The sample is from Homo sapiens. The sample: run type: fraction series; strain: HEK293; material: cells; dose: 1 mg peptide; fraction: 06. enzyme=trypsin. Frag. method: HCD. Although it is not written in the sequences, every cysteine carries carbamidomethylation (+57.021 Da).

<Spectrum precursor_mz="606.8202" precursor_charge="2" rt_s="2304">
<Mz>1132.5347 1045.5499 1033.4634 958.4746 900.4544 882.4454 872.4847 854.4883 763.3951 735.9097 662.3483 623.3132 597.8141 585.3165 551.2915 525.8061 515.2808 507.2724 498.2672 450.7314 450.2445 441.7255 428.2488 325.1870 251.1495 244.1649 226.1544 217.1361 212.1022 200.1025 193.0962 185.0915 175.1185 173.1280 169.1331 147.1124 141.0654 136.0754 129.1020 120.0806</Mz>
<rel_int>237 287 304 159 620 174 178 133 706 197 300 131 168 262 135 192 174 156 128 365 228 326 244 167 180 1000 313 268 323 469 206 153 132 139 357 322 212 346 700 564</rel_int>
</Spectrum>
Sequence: [+43.0058]-GVLHTFSPSPK (prob. 0.99)
Modified residues: carbamylation on the N-terminus
Elemental formula: C55H85N15O16
Theoretical neutral mass: 1211.6299 Da
Bonds covered: 9 of 10
Organism: Homo sapiens
Neutral mass: 1211.626 Da
Marked peaks: 120.0806: imm F, 129.1020: y1-H2O, 147.1124: y1, 185.0915: internal-SP, 200.1025: b2, 226.1544: y2-H2O, 244.1649: y2, 251.1495: internal-LH, 428.2488: y4, 441.7255: b8^2, 450.2445: b4, 450.7314: y8^2, 498.2672: y9-H2O^2, 507.2724: y9^2, 515.2808: y5, 551.2915: b5, 597.8141: parent-H2O^2, 662.3483: y6, 763.3951: y7, 882.4454: b8, 900.4544: y8